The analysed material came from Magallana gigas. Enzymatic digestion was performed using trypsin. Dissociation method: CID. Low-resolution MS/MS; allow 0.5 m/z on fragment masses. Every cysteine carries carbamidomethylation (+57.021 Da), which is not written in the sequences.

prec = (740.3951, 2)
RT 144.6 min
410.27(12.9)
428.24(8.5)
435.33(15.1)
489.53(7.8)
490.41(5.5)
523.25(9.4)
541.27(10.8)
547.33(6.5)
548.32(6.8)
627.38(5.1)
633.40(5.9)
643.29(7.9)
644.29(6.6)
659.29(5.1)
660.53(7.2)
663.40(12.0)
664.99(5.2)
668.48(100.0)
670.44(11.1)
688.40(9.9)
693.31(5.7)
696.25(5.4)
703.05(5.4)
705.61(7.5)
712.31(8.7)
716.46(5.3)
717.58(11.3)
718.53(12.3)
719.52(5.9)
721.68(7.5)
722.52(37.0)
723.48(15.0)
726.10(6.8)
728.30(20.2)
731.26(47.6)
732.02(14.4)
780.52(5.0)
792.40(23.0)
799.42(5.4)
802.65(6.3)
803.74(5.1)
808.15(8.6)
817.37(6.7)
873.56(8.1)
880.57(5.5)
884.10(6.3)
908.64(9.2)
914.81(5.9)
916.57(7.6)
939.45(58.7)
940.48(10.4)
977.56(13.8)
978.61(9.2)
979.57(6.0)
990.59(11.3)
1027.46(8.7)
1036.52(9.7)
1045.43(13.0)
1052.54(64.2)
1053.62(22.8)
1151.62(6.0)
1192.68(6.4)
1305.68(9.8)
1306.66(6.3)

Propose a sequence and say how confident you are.
GSPSVIFEDIFIR, probability 0.99

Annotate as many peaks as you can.
b5-H2O (410.27); b5 (428.24); y3 (435.33); b6-H2O (523.25); b6 (541.27); y4 (548.32); y5 (663.40); y11++ (668.48); b7 (688.40); prec-H2O++ (731.26); y6 (792.40); b8-H2O (799.42); b8 (817.37); y7 (939.45); y7 iso1 (940.48); b10-H2O (1027.46); b10 (1045.43); y8 (1052.54); y8 iso1 (1053.62); y9 (1151.62); b11 (1192.68); b12 (1305.68); b12 iso1 (1306.66)

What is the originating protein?
Uncharacterized protein (A0A8W8IAR9), residues 75 to 87.

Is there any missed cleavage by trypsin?
No site was missed.

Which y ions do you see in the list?
y3, y4, y5, y6, y7, y8, y9 and y11.